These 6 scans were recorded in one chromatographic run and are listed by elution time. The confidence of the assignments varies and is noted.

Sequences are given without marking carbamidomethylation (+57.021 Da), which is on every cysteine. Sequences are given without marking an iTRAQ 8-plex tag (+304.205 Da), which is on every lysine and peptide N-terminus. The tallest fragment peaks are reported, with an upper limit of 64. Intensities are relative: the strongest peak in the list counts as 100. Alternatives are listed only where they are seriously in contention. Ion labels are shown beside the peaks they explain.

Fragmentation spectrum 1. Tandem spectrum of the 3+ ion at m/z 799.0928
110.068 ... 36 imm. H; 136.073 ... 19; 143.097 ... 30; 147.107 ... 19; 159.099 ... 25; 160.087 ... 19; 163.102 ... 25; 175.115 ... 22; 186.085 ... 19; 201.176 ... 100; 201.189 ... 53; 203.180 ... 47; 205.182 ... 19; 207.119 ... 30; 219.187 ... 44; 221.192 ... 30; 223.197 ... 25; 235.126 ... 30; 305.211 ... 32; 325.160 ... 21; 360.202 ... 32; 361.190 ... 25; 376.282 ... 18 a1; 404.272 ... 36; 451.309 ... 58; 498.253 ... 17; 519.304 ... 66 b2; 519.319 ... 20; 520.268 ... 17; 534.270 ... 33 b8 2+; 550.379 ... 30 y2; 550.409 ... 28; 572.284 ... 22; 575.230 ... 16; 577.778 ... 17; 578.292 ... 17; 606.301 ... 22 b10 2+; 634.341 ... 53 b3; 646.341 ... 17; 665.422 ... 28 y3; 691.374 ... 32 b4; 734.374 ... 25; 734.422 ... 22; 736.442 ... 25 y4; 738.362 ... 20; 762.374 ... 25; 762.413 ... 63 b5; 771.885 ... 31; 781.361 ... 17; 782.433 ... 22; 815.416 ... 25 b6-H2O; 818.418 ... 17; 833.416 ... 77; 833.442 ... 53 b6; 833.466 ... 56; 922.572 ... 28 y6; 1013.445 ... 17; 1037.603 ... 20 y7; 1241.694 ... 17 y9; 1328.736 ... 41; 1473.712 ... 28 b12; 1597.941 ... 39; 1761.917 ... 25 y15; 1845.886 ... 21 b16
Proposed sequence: VDN(deam)GAAPHSGFDSVADVK
Match confidence: 99%
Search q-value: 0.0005
Precursor neutral mass: 2394.257 Da

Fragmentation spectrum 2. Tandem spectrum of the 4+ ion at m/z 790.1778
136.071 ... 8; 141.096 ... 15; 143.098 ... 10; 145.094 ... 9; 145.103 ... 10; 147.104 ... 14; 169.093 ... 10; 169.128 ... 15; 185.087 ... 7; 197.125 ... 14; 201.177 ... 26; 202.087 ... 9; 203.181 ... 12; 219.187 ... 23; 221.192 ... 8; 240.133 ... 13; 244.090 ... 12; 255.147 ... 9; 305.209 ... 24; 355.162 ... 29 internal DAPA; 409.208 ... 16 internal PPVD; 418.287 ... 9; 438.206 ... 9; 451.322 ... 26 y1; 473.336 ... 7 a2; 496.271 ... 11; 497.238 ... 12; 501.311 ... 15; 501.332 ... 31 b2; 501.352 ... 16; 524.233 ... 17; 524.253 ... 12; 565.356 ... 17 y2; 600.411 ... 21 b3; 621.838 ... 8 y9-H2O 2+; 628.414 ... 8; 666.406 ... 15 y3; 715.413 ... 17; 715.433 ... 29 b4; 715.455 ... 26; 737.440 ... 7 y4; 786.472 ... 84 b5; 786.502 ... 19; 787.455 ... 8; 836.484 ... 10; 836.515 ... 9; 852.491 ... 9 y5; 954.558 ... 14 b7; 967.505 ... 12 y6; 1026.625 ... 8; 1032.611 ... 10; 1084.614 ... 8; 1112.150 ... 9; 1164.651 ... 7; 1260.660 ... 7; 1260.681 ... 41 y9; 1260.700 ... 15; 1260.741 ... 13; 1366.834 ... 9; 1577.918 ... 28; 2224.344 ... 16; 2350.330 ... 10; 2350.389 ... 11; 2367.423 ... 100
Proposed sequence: PVVDAPAADTTADQQLPPVDDATNK
Match confidence: 90%
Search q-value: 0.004
Precursor neutral mass: 3156.682 Da

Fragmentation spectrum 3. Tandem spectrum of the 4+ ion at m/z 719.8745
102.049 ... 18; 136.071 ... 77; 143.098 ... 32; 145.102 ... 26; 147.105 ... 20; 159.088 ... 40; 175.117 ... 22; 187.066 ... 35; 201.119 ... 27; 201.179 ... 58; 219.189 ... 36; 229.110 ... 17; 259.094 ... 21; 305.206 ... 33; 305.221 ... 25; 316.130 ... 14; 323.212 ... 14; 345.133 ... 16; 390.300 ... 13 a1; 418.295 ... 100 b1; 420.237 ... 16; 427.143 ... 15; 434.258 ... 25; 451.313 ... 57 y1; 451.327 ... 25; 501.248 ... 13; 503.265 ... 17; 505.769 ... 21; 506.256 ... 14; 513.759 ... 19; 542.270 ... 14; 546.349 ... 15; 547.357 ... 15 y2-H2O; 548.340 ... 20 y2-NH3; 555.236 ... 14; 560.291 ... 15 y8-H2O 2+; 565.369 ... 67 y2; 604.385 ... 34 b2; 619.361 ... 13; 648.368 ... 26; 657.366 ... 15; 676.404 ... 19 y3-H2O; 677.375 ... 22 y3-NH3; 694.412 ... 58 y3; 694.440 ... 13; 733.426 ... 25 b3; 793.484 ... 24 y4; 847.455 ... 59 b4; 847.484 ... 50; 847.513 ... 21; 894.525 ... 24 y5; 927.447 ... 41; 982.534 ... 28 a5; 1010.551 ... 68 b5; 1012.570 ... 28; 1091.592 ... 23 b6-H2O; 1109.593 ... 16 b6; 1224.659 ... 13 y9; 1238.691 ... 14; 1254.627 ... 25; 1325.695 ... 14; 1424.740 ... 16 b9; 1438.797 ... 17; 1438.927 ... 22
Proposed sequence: IWENYVEGEEVSN(deam)GATVENK
Match confidence: 80%
Also possible: IWENYVEGEEVSNGATVENK at M+1 (10%)
Deamidation and a 13C precursor both add about 1 Da.
Precursor neutral mass: 2875.469 Da

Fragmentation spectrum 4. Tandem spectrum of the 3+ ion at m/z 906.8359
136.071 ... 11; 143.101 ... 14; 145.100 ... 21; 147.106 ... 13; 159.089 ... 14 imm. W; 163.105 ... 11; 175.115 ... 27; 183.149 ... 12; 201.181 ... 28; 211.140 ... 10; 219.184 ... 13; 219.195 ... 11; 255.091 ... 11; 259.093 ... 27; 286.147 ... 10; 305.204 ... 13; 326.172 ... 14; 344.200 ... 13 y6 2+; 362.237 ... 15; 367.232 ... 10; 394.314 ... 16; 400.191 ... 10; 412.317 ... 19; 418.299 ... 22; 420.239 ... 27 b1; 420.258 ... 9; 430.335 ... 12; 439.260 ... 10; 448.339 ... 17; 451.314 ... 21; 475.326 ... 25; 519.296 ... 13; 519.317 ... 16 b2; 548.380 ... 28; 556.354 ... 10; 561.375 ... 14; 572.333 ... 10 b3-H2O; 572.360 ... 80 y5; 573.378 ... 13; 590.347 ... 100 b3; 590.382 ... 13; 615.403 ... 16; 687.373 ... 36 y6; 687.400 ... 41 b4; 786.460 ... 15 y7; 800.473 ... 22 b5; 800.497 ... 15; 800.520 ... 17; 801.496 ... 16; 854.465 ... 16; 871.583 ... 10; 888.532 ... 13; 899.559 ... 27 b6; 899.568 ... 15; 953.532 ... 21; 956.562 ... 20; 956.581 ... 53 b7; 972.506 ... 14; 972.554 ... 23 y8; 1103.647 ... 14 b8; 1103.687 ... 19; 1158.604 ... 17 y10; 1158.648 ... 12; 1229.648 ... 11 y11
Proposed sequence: DVAPLVGFLASDAGEWVN(deam)GQVIR
Match confidence: 99%
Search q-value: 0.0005
Precursor neutral mass: 2717.486 Da

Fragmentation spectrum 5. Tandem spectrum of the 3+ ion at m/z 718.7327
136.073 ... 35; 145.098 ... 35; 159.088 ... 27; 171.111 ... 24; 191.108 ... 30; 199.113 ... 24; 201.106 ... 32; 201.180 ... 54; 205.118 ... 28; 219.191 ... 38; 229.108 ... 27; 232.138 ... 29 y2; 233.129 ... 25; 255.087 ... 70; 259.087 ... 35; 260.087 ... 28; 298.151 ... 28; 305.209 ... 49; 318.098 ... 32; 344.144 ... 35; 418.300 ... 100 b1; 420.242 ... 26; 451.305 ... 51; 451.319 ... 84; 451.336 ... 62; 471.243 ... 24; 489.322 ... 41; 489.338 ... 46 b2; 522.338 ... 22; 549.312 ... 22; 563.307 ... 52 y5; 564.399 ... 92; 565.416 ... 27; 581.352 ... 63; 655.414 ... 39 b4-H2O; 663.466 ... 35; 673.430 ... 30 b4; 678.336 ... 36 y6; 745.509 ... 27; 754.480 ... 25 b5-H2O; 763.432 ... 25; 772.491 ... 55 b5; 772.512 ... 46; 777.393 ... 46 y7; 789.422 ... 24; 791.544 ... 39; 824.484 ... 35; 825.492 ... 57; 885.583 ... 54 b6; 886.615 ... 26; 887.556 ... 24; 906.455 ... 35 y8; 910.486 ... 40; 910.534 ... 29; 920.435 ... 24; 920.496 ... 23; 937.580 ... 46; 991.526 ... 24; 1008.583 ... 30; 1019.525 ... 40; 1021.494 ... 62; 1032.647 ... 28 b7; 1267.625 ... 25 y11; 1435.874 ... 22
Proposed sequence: IAPSVIFVDEVDSMLGR at M+2
Match confidence: 99%
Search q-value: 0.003
Precursor neutral mass: 2153.176 Da (M+2 peak)

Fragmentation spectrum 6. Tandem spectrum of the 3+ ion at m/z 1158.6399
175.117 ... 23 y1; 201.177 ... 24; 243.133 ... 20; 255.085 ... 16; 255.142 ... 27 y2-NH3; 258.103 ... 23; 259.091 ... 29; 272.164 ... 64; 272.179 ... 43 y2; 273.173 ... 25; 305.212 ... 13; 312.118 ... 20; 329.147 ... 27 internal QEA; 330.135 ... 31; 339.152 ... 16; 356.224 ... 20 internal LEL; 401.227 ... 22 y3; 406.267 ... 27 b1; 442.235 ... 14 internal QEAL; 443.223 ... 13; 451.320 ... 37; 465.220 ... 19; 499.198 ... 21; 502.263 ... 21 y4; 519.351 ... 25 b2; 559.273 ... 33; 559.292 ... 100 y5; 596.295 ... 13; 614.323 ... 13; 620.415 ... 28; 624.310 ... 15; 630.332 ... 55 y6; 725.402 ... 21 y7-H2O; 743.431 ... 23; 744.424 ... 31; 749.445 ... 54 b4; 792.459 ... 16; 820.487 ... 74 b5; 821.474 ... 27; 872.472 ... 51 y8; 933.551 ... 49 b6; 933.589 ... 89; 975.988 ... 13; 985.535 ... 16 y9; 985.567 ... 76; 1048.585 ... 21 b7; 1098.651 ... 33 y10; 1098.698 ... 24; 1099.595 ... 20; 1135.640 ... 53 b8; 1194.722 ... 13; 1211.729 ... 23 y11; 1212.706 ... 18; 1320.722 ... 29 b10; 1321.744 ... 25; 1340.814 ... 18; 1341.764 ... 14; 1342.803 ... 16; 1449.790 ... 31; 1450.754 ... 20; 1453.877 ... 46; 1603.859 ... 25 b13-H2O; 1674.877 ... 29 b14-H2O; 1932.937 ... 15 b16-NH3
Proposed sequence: TLTEALN(deam)SGQEATAQEALELLIELAGTEPR
Match confidence: 90%
Precursor neutral mass: 3472.898 Da

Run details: The material is from Arachis hypogaea. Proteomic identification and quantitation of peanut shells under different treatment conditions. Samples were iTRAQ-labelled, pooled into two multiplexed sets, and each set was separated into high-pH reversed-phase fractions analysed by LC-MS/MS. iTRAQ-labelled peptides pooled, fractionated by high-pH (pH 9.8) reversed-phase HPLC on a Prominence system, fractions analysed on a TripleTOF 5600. Sample details: run type: fraction series; material: shell; extract: high-pH reversed-phase peptide fraction; itraq channels: mixed treatment conditions. Protease for the digest: trypsin. Source instrument: TripleTOF 5600.